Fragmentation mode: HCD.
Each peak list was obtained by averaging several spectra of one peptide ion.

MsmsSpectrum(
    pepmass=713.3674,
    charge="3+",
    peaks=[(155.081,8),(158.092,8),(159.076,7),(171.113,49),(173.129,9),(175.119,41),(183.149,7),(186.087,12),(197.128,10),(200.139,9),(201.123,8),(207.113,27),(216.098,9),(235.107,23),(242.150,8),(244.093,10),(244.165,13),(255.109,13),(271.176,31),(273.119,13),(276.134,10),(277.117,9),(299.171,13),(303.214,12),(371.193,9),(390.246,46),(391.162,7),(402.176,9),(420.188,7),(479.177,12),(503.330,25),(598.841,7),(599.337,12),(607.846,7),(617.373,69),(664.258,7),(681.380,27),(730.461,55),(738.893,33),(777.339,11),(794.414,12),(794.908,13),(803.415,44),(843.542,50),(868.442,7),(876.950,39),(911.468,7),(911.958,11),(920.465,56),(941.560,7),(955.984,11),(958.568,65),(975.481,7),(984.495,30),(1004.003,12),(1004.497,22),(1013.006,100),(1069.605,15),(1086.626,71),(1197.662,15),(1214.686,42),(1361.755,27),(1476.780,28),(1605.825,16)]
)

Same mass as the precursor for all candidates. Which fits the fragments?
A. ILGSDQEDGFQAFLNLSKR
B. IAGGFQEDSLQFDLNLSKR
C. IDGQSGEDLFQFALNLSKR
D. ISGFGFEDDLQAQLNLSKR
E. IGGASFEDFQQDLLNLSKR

E: IGGASFEDFQQDLLNLSKR.

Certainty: 99%
Annotated peaks: y18++ at 1013.006, y9 at 1086.626, y5 at 617.373, y8 at 958.568, y15++ at 920.465, y6 at 730.461, y7 at 843.542, b2 at 171.113, y3 at 390.246, y13++ at 803.415, y10 at 1214.686, y1 at 175.119, y14++ at 876.950, y12++ at 738.893, a4 at 271.176, y17++ at 984.495, y12 at 1476.780, internal SF-CO at 207.113, y11++ at 681.380, y11 at 1361.755, y4 at 503.330, internal SF at 235.107, y18-NH3++ at 1004.497, y13 at 1605.825, y10-NH3 at 1197.662, y9-NH3 at 1069.605, internal GGAS at 273.119, y13-NH3++ at 794.908, b4 at 299.171, y10-NH3++ at 599.337, internal SFED at 479.177, internal GGA at 186.087, y2 at 303.214, y18-H2O++ at 1004.003, y13-H2O++ at 794.414, y15-NH3++ at 911.958, y16++ at 955.984, b8 at 777.339, internal QD at 244.093, internal FQ at 276.134, a3 at 200.139, internal LS-CO at 173.129, internal FE at 277.117, internal GAS at 216.098, internal LS at 201.123, y1-NH3 at 158.092, y10++ at 607.846, y17-H2O++ at 975.481, internal AS at 159.076, y15-H2O++ at 911.468, internal DFQ at 391.162, y10-H2O++ at 598.841, y14-NH3++ at 868.442